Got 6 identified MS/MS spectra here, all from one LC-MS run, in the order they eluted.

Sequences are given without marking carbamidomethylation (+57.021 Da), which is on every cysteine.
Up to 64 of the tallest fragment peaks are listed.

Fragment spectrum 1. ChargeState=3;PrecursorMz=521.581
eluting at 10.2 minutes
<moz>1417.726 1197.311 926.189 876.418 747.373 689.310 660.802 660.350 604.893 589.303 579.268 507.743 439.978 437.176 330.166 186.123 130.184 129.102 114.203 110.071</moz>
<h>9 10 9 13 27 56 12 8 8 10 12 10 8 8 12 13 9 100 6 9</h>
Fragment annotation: 110.071 (imm(H)), 129.102 (y1-H2O+), 186.123 (b2+), 579.268 (y12++), 589.303 (y6+), 660.350 (y7+), 660.802 (y13++), 689.310 (y14++), 747.373 (y8+), 876.418 (y9+)
Proposed sequence: GKGYGSHESAGGRGDK
Certainty: 90%
Bond coverage: 7 of 15; Protein: Late embryogenesis abundant protein ECP63-like domain-containing protein (LOC100786618, I1L957); Protein's organism: Glycine max

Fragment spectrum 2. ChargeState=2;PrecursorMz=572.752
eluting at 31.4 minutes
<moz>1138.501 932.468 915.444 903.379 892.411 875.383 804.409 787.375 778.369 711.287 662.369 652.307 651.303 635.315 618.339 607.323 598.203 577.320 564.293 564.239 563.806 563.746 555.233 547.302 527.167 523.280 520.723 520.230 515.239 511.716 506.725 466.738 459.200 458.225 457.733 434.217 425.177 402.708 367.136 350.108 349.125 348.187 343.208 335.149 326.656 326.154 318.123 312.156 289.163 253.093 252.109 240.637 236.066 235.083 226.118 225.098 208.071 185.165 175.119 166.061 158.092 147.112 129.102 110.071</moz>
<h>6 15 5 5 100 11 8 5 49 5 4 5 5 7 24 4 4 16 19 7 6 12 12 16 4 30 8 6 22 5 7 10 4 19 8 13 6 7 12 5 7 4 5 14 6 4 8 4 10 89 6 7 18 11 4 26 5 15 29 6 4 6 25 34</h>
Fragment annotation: 110.071 (imm(H)), 158.092 (y1-NH3+), 175.119 (y1+), 225.098 (a2+), 235.083 (b2-H2O+), 252.109 (int HN), 253.093 (b2+), 318.123 (y2-NH3+), 335.149 (y2+), 349.125 (b3-H2O+), 350.108 (b3-NH3+), 367.136 (b3+), 434.217 (y3+), 459.200 (int NCAL), 506.725 (y8-NH3++), 515.239 (y8++), 527.167 (b4+), 547.302 (y4+), 563.746 (parent-H2O++), 564.239 (parent-NH3++), 598.203 (b5+), 618.339 (y5+), 711.287 (b6+), 778.369 (y6+), 875.383 (y7-NH3+), 892.411 (y7+)
Proposed sequence: DHNCALVCR
Certainty: 99%
Bond coverage: 8 of 8

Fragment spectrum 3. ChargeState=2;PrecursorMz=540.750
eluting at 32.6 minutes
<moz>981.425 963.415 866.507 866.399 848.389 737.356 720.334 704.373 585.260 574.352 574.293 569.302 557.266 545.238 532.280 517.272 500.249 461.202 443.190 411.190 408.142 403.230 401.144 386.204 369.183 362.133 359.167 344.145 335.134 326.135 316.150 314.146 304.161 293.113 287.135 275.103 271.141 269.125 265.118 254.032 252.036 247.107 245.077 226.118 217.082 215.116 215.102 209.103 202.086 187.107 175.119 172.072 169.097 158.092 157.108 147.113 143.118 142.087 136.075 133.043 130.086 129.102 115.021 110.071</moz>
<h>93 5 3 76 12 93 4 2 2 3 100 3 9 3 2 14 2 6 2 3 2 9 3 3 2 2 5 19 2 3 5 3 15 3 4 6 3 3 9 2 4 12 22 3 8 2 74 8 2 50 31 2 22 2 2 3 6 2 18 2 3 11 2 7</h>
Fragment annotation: 136.075 (imm(Y)), 157.108 (y1-H2O+), 158.092 (y1-NH3+), 172.072 (int GN), 175.119 (y1+), 187.107 (a2+), 215.102 (b2+), 217.082 (int DE-CO), 245.077 (int DE), 265.118 (int EY-CO), 271.141 (int GNV), 275.103 (int EY-H2O), 287.135 (y2-NH3+), 293.113 (int EY), 304.161 (y2+), 316.150 (a3+), 326.135 (b3-H2O+), 335.134 (int YGN), 344.145 (b3+), 369.183 (y6++), 386.204 (y3-NH3+), 403.230 (y3+), 408.142 (int DEY), 500.249 (y4-NH3+), 517.272 (y4+), 557.266 (y5-NH3+), 574.293 (y5+), 720.334 (y6-NH3+), 737.356 (y6+), 848.389 (y7-H2O+), 866.399 (y7+), 963.415 (y8-H2O+), 981.425 (y8+)
Proposed sequence: VDEYGNVER
Certainty: 99%
Bond coverage: 8 of 8

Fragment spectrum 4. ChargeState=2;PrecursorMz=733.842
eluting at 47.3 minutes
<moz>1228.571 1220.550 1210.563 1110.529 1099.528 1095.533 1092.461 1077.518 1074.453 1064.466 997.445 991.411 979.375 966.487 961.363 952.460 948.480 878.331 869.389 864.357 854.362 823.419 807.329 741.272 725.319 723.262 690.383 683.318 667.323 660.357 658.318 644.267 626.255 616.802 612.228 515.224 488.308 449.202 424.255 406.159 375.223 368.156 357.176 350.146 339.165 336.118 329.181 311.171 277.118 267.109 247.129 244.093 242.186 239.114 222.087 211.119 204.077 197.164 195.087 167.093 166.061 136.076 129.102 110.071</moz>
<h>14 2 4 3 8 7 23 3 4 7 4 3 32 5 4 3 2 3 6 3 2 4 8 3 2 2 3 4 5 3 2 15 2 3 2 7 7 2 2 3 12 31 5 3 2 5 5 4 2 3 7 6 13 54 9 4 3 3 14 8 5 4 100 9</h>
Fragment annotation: 110.071 (imm(H)), 136.076 (imm(Y)), 211.119 (a2+), 239.114 (b2+), 242.186 (int LK), 247.129 (y2+), 267.109 (int HE), 277.118 (int EF), 336.118 (int YGD), 350.146 (b3-H2O+), 368.156 (b3+), 375.223 (y3+), 406.159 (int EFE), 449.202 (int YGDL), 488.308 (y4+), 515.224 (b4+), 626.255 (b5-H2O+), 644.267 (b5+), 658.318 (b11-H2O++), 660.357 (y6+), 667.323 (b11++), 683.318 (y11++), 807.329 (b6+), 823.419 (y7+), 864.357 (b7+), 952.460 (y8+), 961.363 (b8-H2O+), 979.375 (b8+), 1064.466 (a9+), 1074.453 (b9-H2O+), 1092.461 (b9+), 1099.528 (y9+), 1210.563 (y10-H2O+), 1220.550 (b10+), 1228.571 (y10+)
Proposed sequence: THEFEYGDLKLD
Certainty: 99%
Bond coverage: 11 of 11; Protein: Seed biotin-containing protein SBP65 (GLYMA_06G283900, A0A0R0JWF4); Protein's organism: Glycine max

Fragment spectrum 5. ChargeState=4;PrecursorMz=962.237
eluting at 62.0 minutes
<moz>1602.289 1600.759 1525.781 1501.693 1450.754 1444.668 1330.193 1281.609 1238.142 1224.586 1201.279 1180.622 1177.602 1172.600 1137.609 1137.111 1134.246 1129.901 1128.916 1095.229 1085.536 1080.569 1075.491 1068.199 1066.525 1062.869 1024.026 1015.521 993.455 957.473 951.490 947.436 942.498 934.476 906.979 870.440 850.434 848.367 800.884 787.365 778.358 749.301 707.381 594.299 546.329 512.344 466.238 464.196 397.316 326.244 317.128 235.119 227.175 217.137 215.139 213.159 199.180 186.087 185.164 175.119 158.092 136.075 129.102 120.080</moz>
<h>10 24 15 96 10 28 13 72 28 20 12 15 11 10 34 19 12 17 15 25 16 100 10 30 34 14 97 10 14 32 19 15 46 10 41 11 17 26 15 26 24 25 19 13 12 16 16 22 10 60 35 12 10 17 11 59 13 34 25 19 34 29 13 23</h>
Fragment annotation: 120.080 (imm(F)), 136.075 (imm(Y)), 158.092 (a2+), 175.119 (y1+), 186.087 (b2+), 199.180 (int II-CO), 227.175 (int II), 235.119 (int PH), 317.128 (b3+), 464.196 (b4+), 749.301 (y6+), 778.358 (b14-H2O++), 787.365 (b14++), 848.367 (y7+), 850.434 (y15++), 906.979 (y16++), 942.498 (y17++), 947.436 (y8+), 1015.521 (y18-NH3++), 1024.026 (y18++), 1062.869 (y28+++), 1075.491 (y9+), 1080.569 (y19++), 1095.229 (y29+++), 1137.111 (y20++), 1137.609 (y20++ iso1), 1180.622 (y21++), 1330.193 (y24++)
Proposed sequence: NAMFVPHYNLNANSIIYALNGRALIQVVNCNGER
Certainty: 99%
Bond coverage: 18 of 33; Protein: Glycinin G1 (GY1, P04776); Protein's organism: Glycine max

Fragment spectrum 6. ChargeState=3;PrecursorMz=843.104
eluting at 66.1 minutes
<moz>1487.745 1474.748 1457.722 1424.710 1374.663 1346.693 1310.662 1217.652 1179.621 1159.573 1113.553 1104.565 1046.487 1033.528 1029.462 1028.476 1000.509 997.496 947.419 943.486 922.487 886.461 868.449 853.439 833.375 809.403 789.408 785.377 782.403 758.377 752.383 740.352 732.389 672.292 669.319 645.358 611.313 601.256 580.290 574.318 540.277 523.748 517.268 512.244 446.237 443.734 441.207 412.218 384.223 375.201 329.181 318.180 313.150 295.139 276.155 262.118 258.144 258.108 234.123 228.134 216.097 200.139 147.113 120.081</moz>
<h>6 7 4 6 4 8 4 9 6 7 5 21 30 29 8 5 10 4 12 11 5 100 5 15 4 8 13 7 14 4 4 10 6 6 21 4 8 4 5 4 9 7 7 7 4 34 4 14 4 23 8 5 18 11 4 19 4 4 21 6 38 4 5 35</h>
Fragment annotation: 120.081 (imm(F)), 147.113 (y1+), 200.139 (y2-H2O+), 216.097 (b2+), 329.181 (b3+), 752.383 (y6+), 809.403 (y7+), 922.487 (y8+), 1179.621 (y11+), 1310.662 (y12+), 1424.710 (y13+)
Proposed sequence: TNIGFLMVNLNMGSILGPHWNAK
Certainty: 90%
Bond coverage: 9 of 22; Protein: Cupin type-1 domain-containing protein (LOC100813415, I1LHP6); Protein's organism: Glycine max
Apparently also in the isolation window: NFLAGSQDNVISQIPSQVQELAFPGSAQAVEK (4+), giving 262.118 (b2+), 276.155 (y2+), 375.201 (b3+), 446.237 (b4+), 574.318 (y5+), 645.358 (y6+), 732.389 (y7+), 789.408 (y8+), 833.375 (b8+), 886.461 (y9+), 947.419 (b9+), 1033.528 (y10+), 1046.487 (b10+), 1104.565 (y11+), 1159.573 (b11+), 1217.652 (y12+), 1346.693 (y13+), 1374.663 (b13+), 1474.748 (y14+), 1487.745 (b14+)

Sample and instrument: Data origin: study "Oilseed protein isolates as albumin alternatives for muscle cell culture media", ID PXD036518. The sample: organism: Glycine max; material: soybean protein isolate; extract: alkaline extraction, acid precipitation, soluble at pH 7.2, ultrafiltration 3 kDa. The sample was digested using trypsin. Instrument: Orbitrap Exploris 480; fragmentation: HCD.